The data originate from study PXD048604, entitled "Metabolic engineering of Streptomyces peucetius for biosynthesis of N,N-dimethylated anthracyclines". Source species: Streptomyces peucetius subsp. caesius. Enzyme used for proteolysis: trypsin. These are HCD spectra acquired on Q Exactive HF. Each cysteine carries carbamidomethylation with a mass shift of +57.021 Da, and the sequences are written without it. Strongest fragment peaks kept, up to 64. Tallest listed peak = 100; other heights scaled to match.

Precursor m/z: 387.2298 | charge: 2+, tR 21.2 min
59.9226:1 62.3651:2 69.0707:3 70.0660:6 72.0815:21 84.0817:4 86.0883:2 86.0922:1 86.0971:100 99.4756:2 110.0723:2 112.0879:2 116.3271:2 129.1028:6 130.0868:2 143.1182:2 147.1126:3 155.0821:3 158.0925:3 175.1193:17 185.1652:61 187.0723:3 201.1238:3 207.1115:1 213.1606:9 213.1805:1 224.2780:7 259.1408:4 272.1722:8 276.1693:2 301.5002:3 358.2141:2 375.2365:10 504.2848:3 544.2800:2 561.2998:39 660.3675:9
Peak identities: imm. L/I = 86.0971; a2 = 185.1652; y5 = 561.2998; imm. V = 72.0815; y1 = 175.1193; y3 = 375.2365; b2 = 213.1606; y6 = 660.3675; y2-NH3 = 259.1408; y1-NH3 = 158.0925; int(GE) = 187.0723; int(VT) = 201.1238; y4 = 504.2848; y5-NH3 = 544.2800; y3-NH3 = 358.2141; y2 = 276.1693; imm. R-NH3 = 112.0879
Likeliest peptide: IVGEVTR (prob. 0.90); LVGEVTR (prob. 0.05)
Modifications: none; Precursor error: +1.0 ppm; Matched intensity: 83%; Cleavages seen: 6 of 6; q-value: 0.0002; Source protein: GMP synthase [glutamine-hydrolyzing] (guaA, A0ABY6IA81); Protein's organism: Streptomyces peucetius